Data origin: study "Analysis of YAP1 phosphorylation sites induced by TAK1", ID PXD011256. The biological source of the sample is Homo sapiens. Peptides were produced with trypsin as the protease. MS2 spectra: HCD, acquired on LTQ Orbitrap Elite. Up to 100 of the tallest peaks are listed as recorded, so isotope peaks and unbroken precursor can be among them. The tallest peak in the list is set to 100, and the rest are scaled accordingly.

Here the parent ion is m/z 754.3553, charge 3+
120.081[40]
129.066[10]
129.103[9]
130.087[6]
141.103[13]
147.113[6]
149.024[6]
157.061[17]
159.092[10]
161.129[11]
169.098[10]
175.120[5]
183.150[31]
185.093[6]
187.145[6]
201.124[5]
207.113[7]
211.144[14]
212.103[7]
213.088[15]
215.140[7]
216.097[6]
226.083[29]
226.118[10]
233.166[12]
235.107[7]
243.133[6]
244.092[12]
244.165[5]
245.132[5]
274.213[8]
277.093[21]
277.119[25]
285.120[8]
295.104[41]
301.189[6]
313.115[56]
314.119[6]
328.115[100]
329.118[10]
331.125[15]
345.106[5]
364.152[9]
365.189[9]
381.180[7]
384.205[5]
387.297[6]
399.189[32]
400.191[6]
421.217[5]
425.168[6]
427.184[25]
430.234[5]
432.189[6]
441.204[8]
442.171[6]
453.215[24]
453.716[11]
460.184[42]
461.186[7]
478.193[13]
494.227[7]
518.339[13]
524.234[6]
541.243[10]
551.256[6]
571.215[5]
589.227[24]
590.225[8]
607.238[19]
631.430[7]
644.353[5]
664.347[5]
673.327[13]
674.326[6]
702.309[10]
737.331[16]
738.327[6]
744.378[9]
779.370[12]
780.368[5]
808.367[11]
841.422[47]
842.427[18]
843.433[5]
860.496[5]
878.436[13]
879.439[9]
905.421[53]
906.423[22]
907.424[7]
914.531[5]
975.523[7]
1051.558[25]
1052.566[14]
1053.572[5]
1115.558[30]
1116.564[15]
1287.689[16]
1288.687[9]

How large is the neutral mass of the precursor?
2260.044 Da, which is the difference m/z − 1.00728 multiplied by 3.

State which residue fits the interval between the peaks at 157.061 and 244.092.
It works out to 87.031, which fits serine (S) (residue mass 87.032).

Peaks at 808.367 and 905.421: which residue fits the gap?
The gap amounts to 97.054; the matching residue is proline (P) at residue mass 97.053.

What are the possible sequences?
[Formyl]-QSSFEIPDDVPLPAGWEM[Oxidation]AK
Probability correct: 90%
Alternatives: none in contention

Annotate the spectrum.
120.081 → immonium F
129.066 → a1+
129.103 → y1-H2O+
130.087 → y1-NH3+
147.113 → y1+
157.061 → b1+
159.092 → immonium W
201.124 → y2-NH3+
216.097 → a2+
226.083 → b2-H2O+
226.118 → internal-PAG
244.092 → b2+
301.189 → y3-CH4SO+
313.115 → b3-H2O+
314.119 → b3-H2O+ M+1
328.115 → internal-PDD
329.118 → internal-PDD M+1
331.125 → b3+
364.152 → internal-SFE
365.189 → y3+
421.217 → y8-CH4SO++
427.184 → internal-PDDV
430.234 → y4-CH4SO+
453.215 → y8++
453.716 → y8++ M+1
460.184 → b4-H2O+
461.186 → b4-H2O+ M+1
478.193 → b4+
494.227 → y4+
524.234 → internal-PDDVP
541.243 → internal-PAGWE
589.227 → b5-H2O+
590.225 → b5-H2O+ M+1
607.238 → b5+
673.327 → y18+++
702.309 → b6-H2O+
737.331 → y6+
808.367 → y7+
841.422 → y8-CH4SO+
842.427 → y8-CH4SO+ M+1
843.433 → y8-CH4SO+ M+2
905.421 → y8+
906.423 → y8+ M+1
907.424 → y8+ M+2
1051.558 → y10-CH4SO+
1052.566 → y10-CH4SO+ M+1
1053.572 → y10-CH4SO+ M+2
1115.558 → y10+
1116.564 → y10+ M+1